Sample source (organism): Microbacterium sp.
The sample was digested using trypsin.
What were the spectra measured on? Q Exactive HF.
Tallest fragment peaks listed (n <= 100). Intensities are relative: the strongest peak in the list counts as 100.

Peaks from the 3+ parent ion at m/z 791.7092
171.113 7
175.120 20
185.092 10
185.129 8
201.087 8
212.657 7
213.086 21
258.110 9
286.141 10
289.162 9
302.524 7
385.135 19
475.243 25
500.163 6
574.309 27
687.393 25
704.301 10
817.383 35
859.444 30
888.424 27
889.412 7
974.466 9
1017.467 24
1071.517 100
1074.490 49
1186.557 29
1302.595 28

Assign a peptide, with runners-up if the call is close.
SMREEALAEGIDPDGDIVWNR [almost certain, 99%]

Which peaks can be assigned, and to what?
ion	m/z
y1	175.120
y2	289.162
y3	475.243
y4	574.309
y5	687.393
y7	859.444
y8	974.466
y9	1071.517
y10	1186.557
b6	704.301
b7	817.383
b8	888.424
b9	1017.467
b10	1074.490
b12	1302.595
internal GI	171.113
internal DP-CO	185.092
internal AL	185.129
internal EA	201.087
internal DP	213.086
internal AEG	258.110
internal GID	286.141
internal DPDG	385.135

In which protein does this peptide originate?
Glutamate synthase (MLI01_18760, A0A4Y4B5C8, Microbacterium maritypicum), residues 1498 to 1518; number of other genes with the same peptide: 1.